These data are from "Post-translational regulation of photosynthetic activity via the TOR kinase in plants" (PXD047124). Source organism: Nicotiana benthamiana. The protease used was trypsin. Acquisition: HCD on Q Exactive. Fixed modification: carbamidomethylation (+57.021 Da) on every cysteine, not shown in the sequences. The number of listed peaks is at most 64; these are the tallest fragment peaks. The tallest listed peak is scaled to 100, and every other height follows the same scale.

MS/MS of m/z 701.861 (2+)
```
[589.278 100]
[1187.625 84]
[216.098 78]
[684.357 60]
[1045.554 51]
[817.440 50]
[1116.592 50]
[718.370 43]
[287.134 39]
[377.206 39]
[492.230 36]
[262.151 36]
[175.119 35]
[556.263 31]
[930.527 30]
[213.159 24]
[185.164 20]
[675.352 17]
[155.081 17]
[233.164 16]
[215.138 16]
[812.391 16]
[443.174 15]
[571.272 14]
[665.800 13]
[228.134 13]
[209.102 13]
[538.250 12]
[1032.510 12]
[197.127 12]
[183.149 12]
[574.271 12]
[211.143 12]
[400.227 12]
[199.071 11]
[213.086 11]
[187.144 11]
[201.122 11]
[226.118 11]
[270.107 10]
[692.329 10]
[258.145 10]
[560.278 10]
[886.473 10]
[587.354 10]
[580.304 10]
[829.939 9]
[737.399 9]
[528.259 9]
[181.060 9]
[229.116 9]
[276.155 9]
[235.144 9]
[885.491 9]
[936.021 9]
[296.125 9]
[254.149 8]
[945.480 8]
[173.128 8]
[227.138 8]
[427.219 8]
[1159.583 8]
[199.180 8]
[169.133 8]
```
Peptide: SQAADLVELVDSR
Estimated probability: 0.99
Mods: none | Chemical formula: C58H99N17O23 | Calculated monoisotopic mass: 1401.7100 Da | Intensity explained: 39% | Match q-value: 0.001 | Measured neutral mass: 1401.707 Da
Fragment ions: 175.119: y1; 262.151: y2; 718.370: y6; 817.440: y7; 930.527: y8; 1045.554: y9; 1116.592: y10; 1187.625: y11; 216.098: b2; 287.134: b3; 199.071: b2-NH3; 270.107: b3-NH3